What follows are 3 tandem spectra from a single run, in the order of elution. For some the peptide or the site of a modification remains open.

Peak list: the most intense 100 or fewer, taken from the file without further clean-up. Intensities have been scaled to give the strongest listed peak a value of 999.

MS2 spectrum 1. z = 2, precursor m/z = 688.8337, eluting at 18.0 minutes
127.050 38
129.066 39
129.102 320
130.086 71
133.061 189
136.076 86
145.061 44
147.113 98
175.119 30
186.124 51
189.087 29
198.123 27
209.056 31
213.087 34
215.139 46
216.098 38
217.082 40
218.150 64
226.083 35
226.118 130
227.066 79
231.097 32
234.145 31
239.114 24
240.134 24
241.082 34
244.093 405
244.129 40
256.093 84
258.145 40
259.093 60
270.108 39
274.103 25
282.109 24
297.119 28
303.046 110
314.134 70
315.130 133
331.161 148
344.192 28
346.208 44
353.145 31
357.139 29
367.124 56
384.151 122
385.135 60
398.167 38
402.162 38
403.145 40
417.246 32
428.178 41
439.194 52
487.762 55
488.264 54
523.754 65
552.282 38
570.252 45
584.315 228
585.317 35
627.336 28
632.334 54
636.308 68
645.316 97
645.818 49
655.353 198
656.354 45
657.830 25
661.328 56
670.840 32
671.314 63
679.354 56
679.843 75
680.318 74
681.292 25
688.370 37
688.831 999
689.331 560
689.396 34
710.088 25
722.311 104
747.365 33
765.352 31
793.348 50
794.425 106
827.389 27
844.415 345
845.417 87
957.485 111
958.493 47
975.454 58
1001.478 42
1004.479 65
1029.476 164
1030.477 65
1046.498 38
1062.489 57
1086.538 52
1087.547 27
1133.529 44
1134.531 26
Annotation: y3 +PQS (331.161), y5 +PR (584.315), y6 +A (655.353), y8^2 +YR (487.762), y9^2 +E (552.282), b2 +GS (145.061), b3 +E (274.103), b4 +E (403.145), b6 +YR (722.311), b7 +A (793.348), b9 +PR (1046.498), b9^2 (523.754), b11^2 +PQ (636.308), y2-H2O (216.098), y2-NH3 (217.082), y3-NH3 (314.134), y7-NH3 (794.425), y8-NH3 (957.485), y9-NH3 (1086.538), b2-H2O (127.050), b3-H2O (256.093), b4-H2O (385.135), b6-NH3^2 (353.145), b9-NH3 (1029.476), a7 (765.352), parent-NH3^2 (680.318), parent^2 (688.831), internal YRAP (488.264), imm. Y (136.076), y5 13C (585.317), y6 13C (656.354), parent^2 13C (689.331), y8-NH3 13C (958.493), b9-NH3 13C (1030.477), y9-NH3 13C (1087.547)
Matches:
1. GSEEYRAPRPQS [0.99]
Modified residues: none
Calculated monoisotopic mass: 1375.6480 Da
Mass error: +3.5 ppm
Share of listed intensity explained: 48%
Cleavages seen: 7 of 11
Precursor neutral mass: 1375.653 Da

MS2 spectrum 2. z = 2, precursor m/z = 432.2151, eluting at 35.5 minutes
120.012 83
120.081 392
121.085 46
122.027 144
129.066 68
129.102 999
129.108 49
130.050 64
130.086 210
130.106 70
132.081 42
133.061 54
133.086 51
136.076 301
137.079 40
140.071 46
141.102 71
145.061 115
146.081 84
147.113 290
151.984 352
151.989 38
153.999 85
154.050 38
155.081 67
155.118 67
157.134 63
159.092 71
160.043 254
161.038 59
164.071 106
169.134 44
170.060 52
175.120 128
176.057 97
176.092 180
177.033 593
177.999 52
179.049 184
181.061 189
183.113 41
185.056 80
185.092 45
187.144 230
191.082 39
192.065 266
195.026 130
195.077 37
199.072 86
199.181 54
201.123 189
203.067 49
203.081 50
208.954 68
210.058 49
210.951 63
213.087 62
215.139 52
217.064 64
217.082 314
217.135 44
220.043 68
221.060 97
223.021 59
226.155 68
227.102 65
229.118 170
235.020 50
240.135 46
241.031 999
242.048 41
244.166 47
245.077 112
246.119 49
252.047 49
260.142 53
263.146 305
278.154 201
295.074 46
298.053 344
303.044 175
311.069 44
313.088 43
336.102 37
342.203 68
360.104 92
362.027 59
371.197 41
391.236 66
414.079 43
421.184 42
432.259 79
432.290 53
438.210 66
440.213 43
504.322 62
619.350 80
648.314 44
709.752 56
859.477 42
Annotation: y1 +K (147.113), y2 +M (278.154), y3 +L (391.236), y4 +L (504.322), y5 +D (619.350), b2 +DE (245.077), b3 +D (360.104), y1-H2O (129.102), y1-NH3 (130.086), y2-H2O (260.142), a2 (217.082)
Matches:
1. DEDLLMK [0.75]
Precursor neutral mass: 862.416 Da

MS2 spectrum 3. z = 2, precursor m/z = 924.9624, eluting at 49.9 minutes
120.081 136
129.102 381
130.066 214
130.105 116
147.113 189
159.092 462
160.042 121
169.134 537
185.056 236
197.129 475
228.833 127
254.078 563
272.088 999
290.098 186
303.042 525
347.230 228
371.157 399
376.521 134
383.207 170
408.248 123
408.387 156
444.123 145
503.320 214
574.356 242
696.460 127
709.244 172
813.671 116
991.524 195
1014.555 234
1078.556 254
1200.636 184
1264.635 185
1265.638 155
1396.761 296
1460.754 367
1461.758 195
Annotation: y1 +K (147.113), y3 +SL (347.230), y5 +GV (503.320), y6 +A (574.356), y10 (991.524), y11 +S (1078.556), y12 +W (1264.635), y14 +PV (1460.754), b3 +DSS (290.098), y1-H2O (129.102), y11-CH4SO (1014.555), y12-CH4SO (1200.636), y14-CH4SO (1396.761), b2-H2O (185.056), b3-H2O (272.088), b4-H2O (371.157), internal VP-CO (169.134), internal VP (197.129), internal PVW (383.207), imm. W (159.092), y12 13C (1265.638), y14 13C (1461.758)
Matches:
1. DSSVPVWSGM[Oxidation]NVAGVSLK [0.99]
Modified residues: oxidation on M10
Calculated monoisotopic mass: 1847.9087 Da
Mass error: +0.8 ppm
Share of listed intensity explained: 71%
Cleavages seen: 9 of 17
Precursor neutral mass: 1847.910 Da

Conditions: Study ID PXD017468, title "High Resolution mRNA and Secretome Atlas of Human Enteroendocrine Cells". The sample was prepared from Homo sapiens. Sample details: material: organoid conditioned medium; treatment: forskolin; dose: 10 µM; time: 24 h secretion after 5 days differentiation; extract: 10 kDa filtrate, endogenous peptides. Peptides were produced with trypsin as the protease. Peptides were fragmented with HCD and the spectra were recorded on Q Exactive HF.